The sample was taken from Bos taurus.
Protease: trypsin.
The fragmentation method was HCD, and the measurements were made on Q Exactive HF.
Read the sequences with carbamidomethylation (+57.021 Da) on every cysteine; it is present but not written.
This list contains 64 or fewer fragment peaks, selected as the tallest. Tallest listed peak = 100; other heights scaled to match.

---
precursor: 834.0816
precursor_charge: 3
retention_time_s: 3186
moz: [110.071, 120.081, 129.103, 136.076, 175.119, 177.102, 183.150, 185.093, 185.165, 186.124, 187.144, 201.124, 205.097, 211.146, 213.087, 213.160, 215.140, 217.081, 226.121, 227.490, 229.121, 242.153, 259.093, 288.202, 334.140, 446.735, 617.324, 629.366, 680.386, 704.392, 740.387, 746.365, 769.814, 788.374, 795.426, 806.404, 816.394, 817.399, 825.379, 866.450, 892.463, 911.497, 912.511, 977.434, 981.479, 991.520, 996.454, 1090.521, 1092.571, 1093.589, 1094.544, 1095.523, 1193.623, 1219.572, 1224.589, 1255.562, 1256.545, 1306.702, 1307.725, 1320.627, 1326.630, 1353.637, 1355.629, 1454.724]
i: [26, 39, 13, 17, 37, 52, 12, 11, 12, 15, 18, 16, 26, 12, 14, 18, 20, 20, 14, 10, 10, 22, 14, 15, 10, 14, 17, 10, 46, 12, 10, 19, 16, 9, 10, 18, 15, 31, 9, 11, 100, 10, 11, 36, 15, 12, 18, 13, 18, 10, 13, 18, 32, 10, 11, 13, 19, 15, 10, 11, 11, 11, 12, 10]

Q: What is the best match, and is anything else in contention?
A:
#1 GFEESEPLTGFLTTVPDGPTHLR: high

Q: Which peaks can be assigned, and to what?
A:
ion	m/z
y(8)	892.46
a(2)	177.10
y(6)	680.39
F immonium	120.08
y(1)	175.12
y(11)	1193.62
b(2)	205.10
H immonium	110.07
y(10)	1092.57
y(2)	288.20
y(12)	1306.70
y(8)(2+)	446.74
y(9)	991.52
y(17)(2+)	911.50
y(7)	795.43
b(3)	334.14
int. PLTGFL	629.37